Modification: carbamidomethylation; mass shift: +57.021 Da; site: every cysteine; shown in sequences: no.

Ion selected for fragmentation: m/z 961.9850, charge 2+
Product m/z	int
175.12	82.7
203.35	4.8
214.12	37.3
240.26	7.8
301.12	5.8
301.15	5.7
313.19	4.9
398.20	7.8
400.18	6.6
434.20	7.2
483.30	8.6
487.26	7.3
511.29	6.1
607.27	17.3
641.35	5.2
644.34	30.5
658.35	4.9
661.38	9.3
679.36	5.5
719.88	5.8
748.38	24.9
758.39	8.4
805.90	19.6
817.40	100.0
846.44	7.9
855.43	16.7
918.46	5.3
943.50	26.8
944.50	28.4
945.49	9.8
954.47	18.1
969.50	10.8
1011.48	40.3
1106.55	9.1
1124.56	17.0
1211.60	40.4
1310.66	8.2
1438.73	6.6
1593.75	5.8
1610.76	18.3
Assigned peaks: 175.12 y1 | 607.27 y6 | 817.40 y8 | 954.47 y9 | 1011.48 y10 | 1124.56 y11 | 1211.60 y12 | 1310.66 y13 | 1438.73 y15 | 719.88 y15^2 | 748.38 y16^2 | 1610.76 y17 | 805.90 y17^2 | 855.43 y18^2 | 214.12 b2 | 313.19 b3 | 969.50 b11 | 1106.55 b12 | 1593.75 y17-NH3 | 846.44 y18-H2O^2 | 758.39 b16-H2O^2 | 301.12 N(deam)GGA internal
Peptide candidates:
1. VNVN(deam)GGAVSLGHPLGCSGAR - very strong, 99%
Mods: deamidation on N4
Calculated mass: 1921.9428 Da
Error: +6.6 ppm
Measured neutral mass: 1921.955 Da
Order taken from the database: V1-N2, G6-A7, P13-L14, G15-A19

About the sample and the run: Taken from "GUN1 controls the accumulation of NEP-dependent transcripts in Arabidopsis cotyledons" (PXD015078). The sample was sourced from Arabidopsis thaliana. Soluble protein extracts from 6-day-old seedlings grown on plates with or without the plastid translation inhibitor lincomycin were analysed by DDA proteomics to find chloroplast transit peptide fragments. Wild type and gun1 mutants were compared; the runs here are wild type (Col-0) only. Sample details: strain: Col-0; genotype: wild type; material: seedlings (cotyledons); treatment: lincomycin; time: 6 days after sowing; extract: soluble protein fraction. For digestion, trypsin was used. Source instrument: Q Exactive.